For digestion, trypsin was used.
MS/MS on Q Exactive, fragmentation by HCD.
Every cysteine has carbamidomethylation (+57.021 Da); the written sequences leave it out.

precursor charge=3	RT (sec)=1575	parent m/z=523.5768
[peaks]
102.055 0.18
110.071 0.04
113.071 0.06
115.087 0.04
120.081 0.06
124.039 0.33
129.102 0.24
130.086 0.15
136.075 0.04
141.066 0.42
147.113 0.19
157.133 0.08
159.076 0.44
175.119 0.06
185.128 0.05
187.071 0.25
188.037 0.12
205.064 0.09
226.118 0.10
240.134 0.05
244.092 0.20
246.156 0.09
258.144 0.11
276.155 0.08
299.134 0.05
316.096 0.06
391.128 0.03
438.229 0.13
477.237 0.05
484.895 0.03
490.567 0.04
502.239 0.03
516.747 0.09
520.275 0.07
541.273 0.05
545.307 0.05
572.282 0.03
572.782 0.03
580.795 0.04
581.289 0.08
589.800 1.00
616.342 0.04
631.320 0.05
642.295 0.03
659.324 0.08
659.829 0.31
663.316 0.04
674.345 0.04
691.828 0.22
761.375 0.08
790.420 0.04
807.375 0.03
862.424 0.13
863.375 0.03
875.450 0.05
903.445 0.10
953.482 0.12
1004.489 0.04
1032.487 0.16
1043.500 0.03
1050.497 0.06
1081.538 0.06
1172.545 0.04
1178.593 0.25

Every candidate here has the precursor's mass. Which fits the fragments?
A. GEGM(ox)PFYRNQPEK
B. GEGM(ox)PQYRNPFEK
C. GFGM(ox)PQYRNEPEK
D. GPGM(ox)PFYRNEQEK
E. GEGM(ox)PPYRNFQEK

(B)
b and y ions matched in the spectrum: 11 for A, 14 for B, 3 for C, 2 for D and 11 for E.

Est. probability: 99%
Assigned peaks:
102.055	immonium E
120.081	immonium F
129.102	y(1)-18
130.086	y(1)-17
136.075	immonium Y
147.113	y(1)
159.076	a(2)
187.071	b(2)
205.064	int GM(ox)
226.118	int PQ
244.092	b(3)
258.144	y(2)-18
276.155	y(2)
391.128	b(4)
502.239	p-64^3
520.275	y(4)
541.273	y(8)^2
580.795	y(9)-18^2
581.289	y(9)-17^2
589.800	y(9)^2
631.320	y(10)-64^2
659.324	int PQYRN
659.829	y(11)-64^2
663.316	y(10)^2
691.828	y(11)^2
790.420	y(6)
953.482	y(7)
1081.538	y(8)
1178.593	y(9)